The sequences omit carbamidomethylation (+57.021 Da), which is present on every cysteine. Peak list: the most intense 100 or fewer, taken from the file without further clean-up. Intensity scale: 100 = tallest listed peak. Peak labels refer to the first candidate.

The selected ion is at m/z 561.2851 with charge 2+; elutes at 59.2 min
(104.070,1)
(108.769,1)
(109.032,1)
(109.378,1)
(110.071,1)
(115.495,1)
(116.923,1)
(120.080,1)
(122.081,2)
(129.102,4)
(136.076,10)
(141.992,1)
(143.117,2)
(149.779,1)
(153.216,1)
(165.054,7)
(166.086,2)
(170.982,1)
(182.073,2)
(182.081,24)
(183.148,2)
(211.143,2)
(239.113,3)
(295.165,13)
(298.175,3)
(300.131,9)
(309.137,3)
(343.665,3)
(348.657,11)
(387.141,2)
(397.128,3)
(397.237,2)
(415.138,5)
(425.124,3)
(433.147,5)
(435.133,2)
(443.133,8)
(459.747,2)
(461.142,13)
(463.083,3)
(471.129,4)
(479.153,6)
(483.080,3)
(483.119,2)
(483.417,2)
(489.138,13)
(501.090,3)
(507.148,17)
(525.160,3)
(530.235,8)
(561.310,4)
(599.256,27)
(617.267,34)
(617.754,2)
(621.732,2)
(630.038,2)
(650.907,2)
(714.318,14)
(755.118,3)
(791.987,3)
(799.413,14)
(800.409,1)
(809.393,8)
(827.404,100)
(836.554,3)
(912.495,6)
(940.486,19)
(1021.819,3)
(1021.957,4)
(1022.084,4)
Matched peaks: {"110.07": "imm H", "136.08": "imm Y", "182.08": "y1", "183.15": "int. PL-28", "211.14": "int. PL", "239.11": "b2", "295.17": "y2", "298.18": "int. SPL", "300.13": "b5-18(2+)", "309.14": "b5(2+)", "348.66": "b6-18(2+)", "530.24": "b4", "599.26": "b5-18", "617.27": "b5", "714.32": "b6", "799.41": "a7", "800.41": "a7 isotope", "809.39": "b7-18", "827.40": "b7", "912.50": "a8", "940.49": "b8"}
Assignment: HTYQSPLLY
Estimated probability: 0.99
Modified residues: none
Monoisotopic mass: 1120.5553 Da
Precursor error: +0.3 ppm
Share of listed intensity explained: 65%
Backbone bonds with an ion: 6 of 8
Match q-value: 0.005
Protein: Centromere protein M (CENPM, Q9NSP4)
Measured neutral mass: 1120.556 Da
Order taken from the database: H1-T2, Y3-Q4

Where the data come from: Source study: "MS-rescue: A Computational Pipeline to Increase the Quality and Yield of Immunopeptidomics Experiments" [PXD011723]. In terms of species, the sample is from Homo sapiens. Undigested sample; no protease applied. The instrument used was Orbitrap Fusion Lumos.